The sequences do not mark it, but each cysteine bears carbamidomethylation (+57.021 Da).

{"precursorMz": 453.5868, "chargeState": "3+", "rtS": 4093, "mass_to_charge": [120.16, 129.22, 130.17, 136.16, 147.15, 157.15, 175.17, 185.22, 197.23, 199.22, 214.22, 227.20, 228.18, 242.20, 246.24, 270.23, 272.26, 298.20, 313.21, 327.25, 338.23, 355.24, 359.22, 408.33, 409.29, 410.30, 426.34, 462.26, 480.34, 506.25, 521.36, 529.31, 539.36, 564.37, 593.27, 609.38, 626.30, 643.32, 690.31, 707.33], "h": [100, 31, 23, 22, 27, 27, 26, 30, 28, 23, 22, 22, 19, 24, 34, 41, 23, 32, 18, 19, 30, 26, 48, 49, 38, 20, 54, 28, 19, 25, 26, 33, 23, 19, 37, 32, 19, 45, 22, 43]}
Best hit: QLLAILNSM(+15.99)SPR
Confidence: high, 99%
Mods: oxidation on M9; Precursor error: -0.1 ppm; Intensity explained: 35%; Observed mass: 1357.739 Da
Peak identities: 157.15 [y1-H2O] | 175.17 [y1] | 242.20 [b2] | 272.26 [y2] | 338.23 [b3-NH3] | 355.24 [b3] | 359.22 [y3] | 426.34 [b4] | 506.25 [y4] | 521.36 [b5-H2O] | 539.36 [b5] | 593.27 [y5] | 690.31 [y6-NH3] | 707.33 [y6]

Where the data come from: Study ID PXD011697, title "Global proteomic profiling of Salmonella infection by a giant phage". The sample was sourced from Salmonella phage SPN3US. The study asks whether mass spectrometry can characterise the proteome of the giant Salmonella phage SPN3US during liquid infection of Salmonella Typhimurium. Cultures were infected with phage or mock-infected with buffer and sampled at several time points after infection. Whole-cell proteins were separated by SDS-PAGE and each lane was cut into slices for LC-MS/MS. Experimental condition: material: cells; medium: M9CA medium with glucose. Proteins were digested with trypsin. What were the spectra measured on? Orbitrap Fusion Lumos. The fragment scans are low resolution (about ±0.5 m/z).